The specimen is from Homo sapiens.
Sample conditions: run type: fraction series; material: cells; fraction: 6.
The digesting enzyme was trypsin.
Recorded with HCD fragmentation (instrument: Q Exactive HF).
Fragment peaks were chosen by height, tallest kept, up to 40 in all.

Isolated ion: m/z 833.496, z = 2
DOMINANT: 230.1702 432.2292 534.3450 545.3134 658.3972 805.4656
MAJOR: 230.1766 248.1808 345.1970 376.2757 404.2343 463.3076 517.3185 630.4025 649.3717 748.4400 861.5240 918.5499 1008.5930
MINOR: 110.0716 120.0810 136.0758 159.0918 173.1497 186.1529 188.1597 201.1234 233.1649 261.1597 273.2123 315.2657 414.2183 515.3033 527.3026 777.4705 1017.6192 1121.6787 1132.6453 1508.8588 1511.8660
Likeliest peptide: [TMT6plex]-DSLIFLVDASK[TMT6plex]
Confidence in the match: 0.99
Lower-ranked matches: none found
Mods: a TMT 6/10/11-plex tag on the N-terminus and a TMT 6/10/11-plex tag on K11
Calculated monoisotopic mass: 1664.9755 Da
Bond coverage: 10 of 10
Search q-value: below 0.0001
Source protein: X-ray repair cross-complementing protein 6 (XRCC6, P12956)
Residues: 36-46
Measured neutral mass: 1664.977 Da
Assigned peaks: 376.2757 = y1, 463.3076 = y2, 534.3450 = y3, 649.3717 = y4, 748.4400 = y5, 861.5240 = y6, 1008.5930 = y7, 1121.6787 = y8, 345.1970 = b1, 432.2292 = b2, 545.3134 = b3, 658.3972 = b4, 805.4656 = b5, 918.5499 = b6, 1017.6192 = b7, 1132.6453 = b8, 414.2183 = b2-H2O, 527.3026 = b3-H2O, 404.2343 = a2, 517.3185 = a3, 630.4025 = a4, 777.4705 = a5, 201.1234 = int. SL, 233.1649 = int. IF-CO, 261.1597 = int. IF, 120.0810 = Imm-F, 230.1702 = intact tag